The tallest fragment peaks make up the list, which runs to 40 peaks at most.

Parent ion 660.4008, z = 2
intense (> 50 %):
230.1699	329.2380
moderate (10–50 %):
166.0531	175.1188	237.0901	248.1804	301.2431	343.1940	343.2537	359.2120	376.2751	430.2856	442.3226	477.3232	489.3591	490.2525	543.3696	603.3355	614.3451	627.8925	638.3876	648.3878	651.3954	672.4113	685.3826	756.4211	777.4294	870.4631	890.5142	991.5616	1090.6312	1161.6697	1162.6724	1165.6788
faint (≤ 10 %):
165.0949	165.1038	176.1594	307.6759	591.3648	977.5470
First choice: (tmt)-VTIEGNTK(tmt) (confidence 99%)
Modifications: a TMT 6/10/11-plex tag on the N-terminus and a TMT 6/10/11-plex tag on K8; Elemental formula: C52[13C]8H104N12[15N]2O18; Theoretical neutral mass: 1318.7862 Da; Error: +0.6 ppm; Backbone bonds with an ion: 7 of 7; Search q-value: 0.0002; From protein: Outer membrane protein assembly factor BamA (bamA, A0A6P1ZCM2); Protein positions: 496-503; Species: Oceanidesulfovibrio marinus; Observed mass: 1318.787 Da
Peaks accounted for: 376.28 (y1); 477.32 (y2); 591.36 (y3); 648.39 (y4); 777.43 (y5); 890.51 (y6); 991.56 (y7); 329.24 (b1); 430.29 (b2); 543.37 (b3); 672.41 (b4); 301.24 (a1); 651.40 (precursor-H2O++); 230.17 (whole tag)

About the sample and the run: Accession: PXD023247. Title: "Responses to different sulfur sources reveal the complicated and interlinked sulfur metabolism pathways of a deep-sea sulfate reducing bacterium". The sample was obtained from Oceanidesulfovibrio marinus. The proteins had been digested by trypsin. The measurements used Q Exactive Plus as the mass spectrometer and HCD for fragmentation.